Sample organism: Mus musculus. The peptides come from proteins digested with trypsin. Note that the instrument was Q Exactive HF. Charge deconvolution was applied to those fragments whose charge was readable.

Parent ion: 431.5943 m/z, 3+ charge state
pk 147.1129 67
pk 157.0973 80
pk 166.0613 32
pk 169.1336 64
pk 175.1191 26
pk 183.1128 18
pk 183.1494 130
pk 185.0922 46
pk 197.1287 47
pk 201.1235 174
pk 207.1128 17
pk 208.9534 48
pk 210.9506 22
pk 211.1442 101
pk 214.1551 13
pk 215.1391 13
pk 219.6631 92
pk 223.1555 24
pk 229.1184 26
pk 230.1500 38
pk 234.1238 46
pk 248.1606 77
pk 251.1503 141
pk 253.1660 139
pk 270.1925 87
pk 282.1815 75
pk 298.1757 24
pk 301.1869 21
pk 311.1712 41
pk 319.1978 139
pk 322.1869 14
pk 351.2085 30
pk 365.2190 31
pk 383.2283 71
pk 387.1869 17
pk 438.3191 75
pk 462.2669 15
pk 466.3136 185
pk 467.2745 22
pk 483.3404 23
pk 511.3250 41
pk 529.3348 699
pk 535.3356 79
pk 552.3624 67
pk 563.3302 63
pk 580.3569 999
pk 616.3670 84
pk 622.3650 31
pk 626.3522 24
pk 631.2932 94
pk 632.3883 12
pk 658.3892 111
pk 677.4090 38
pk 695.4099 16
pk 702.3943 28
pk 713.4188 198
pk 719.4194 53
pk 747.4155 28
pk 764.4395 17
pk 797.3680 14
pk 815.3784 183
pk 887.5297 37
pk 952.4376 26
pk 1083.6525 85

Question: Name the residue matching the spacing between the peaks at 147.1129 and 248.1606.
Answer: The gap equals 101.0477 and corresponds to threonine (T), which has a residue mass of 101.0477.

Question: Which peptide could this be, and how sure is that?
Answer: LRPVNPSPLATK [very strong]

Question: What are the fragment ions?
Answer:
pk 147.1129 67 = y1
pk 157.0973 80 = internal-PS-CO
pk 166.0613 32 = unassigned
pk 169.1336 64 = internal-PV-CO
pk 175.1191 26 = b3-H2O²⁺
pk 183.1128 18 = unassigned
pk 183.1494 130 = internal-PL-CO
pk 185.0922 46 = internal-PS
pk 197.1287 47 = internal-PV
pk 201.1235 174 = unassigned
pk 207.1128 17 = unassigned
pk 208.9534 48 = unassigned
pk 210.9506 22 = unassigned
pk 211.1442 101 = internal-PL
pk 214.1551 13 = unassigned
pk 215.1391 13 = unassigned
pk 219.6631 92 = unassigned
pk 223.1555 24 = unassigned
pk 229.1184 26 = unassigned
pk 230.1500 38 = y2-H2O
pk 234.1238 46 = unassigned
pk 248.1606 77 = y2
pk 251.1503 141 = unassigned
pk 253.1660 139 = b2-NH3
pk 270.1925 87 = b2
pk 282.1815 75 = internal-PLA
pk 298.1757 24 = internal-SPL
pk 301.1869 21 = y3-H2O
pk 311.1712 41 = internal-PVN
pk 319.1978 139 = y3
pk 322.1869 14 = unassigned
pk 351.2085 30 = unassigned
pk 365.2190 31 = unassigned
pk 383.2283 71 = internal-PLAT
pk 387.1869 17 = unassigned
pk 438.3191 75 = a4
pk 462.2669 15 = unassigned
pk 466.3136 185 = b4
pk 467.2745 22 = internal-RPVN
pk 483.3404 23 = unassigned
pk 511.3250 41 = y5-H2O
pk 529.3348 699 = y5
pk 535.3356 79 = unassigned
pk 552.3624 67 = a5
pk 563.3302 63 = b5-NH3
pk 580.3569 999 = b5
pk 616.3670 84 = y6
pk 622.3650 31 = unassigned
pk 626.3522 24 = unassigned
pk 631.2932 94 = unassigned
pk 632.3883 12 = unassigned
pk 658.3892 111 = unassigned
pk 677.4090 38 = b6
pk 695.4099 16 = y7-H2O
pk 702.3943 28 = unassigned
pk 713.4188 198 = y7
pk 719.4194 53 = unassigned
pk 747.4155 28 = b7-NH3
pk 764.4395 17 = b7
pk 797.3680 14 = unassigned
pk 815.3784 183 = unassigned
pk 887.5297 37 = unassigned
pk 952.4376 26 = unassigned
pk 1083.6525 85 = unassigned

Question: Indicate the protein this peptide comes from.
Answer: FMR1 autosomal homolog 2 (Fxr2, A0A991EKZ2), residues 197 to 208.